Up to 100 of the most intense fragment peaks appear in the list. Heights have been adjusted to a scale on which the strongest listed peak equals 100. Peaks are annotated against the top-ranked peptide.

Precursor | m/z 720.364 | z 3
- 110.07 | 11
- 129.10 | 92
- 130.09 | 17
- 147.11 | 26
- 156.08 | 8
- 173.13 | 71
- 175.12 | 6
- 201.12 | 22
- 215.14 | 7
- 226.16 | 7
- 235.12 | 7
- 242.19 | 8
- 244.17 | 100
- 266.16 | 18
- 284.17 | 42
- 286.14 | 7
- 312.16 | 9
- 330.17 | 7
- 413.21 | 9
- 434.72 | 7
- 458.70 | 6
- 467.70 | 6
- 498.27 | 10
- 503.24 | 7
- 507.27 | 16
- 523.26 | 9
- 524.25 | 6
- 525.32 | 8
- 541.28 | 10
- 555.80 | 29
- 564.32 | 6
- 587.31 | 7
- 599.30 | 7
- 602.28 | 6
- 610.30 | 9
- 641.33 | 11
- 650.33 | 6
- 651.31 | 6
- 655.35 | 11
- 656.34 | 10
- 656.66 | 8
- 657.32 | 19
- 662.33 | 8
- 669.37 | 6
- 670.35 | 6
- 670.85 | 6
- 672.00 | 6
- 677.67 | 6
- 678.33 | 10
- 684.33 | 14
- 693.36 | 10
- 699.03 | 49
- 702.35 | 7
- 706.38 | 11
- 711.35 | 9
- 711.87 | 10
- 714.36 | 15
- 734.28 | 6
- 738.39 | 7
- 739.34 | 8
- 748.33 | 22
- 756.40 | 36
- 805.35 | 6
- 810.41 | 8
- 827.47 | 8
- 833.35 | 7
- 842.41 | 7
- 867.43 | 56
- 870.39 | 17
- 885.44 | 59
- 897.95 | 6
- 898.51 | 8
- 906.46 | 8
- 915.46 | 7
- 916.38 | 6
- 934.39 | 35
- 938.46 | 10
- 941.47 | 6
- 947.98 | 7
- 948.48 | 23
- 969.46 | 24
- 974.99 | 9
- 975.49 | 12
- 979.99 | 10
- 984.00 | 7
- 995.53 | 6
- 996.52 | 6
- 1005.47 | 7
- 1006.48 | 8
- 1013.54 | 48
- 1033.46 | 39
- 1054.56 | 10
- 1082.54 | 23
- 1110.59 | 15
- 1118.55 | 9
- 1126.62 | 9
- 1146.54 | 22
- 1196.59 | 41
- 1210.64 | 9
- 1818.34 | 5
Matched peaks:
129.10	y1-H2O
173.13	a2
885.44	y7
867.43	y7-H2O
699.03	precursor-CH4SO(3+)
1013.54	y8
284.17	y2
1033.46	b9
756.40	y6
934.39	b8
147.11	y1
969.46	b9-CH4SO
1082.54	b10-CH4SO
748.33	b6
1146.54	b10
201.12	b2
266.16	y2-H2O
870.39	b8-CH4SO
130.09	y1-NH3
507.27	y8(2+)
714.36	precursor-H2O(3+)
684.33	b6-CH4SO
110.07	imm H
706.38	y12(2+)
498.27	y8-H2O(2+)
938.46	b16(2+)
541.28	y4
979.99	y16(2+)
312.16	b3-H2O
1126.62	y9
523.26	y4-H2O
413.21	y3
1118.55	a10
1210.64	b11-CH4SO
242.19	int. IK
1006.48	a9+i
906.46	y15-H2O(2+)
702.35	b12(2+)
947.98	y16-CH4SO(2+)
1005.47	a9
738.39	y6-H2O
286.14	int. GEV
915.46	y15(2+)
330.17	b3
467.70	b8(2+)
996.52	y8-H2O+i
995.53	y8-H2O
805.35	b7
524.25	y4-NH3
916.38	b8-H2O
669.37	y5
458.70	b8-H2O(2+)
Putative IDs:
  TVEM[Oxidation]RDGEVIKESKQEHK (0.99)
Mods: oxidation on M4
Formula: C89H151N27O33S
Calculated monoisotopic mass: 2158.0688 Da
Share of listed intensity explained: 65%
Cleavages seen: 14 of 17
Protein match: Glial fibrillary acidic protein (GFAP, P14136)
Taxon: Homo sapiens

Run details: The sample was sourced from Homo sapiens. Experimental condition: clinical group: histologically normal; time: adult; material: frontal cortex; extract: basic reversed-phase peptide fractionation; method: basic reversed-phase fractionation, LTQ Orbitrap Elite; fraction: 05. Digested with trypsin. The spectra were recorded with HCD fragmentation.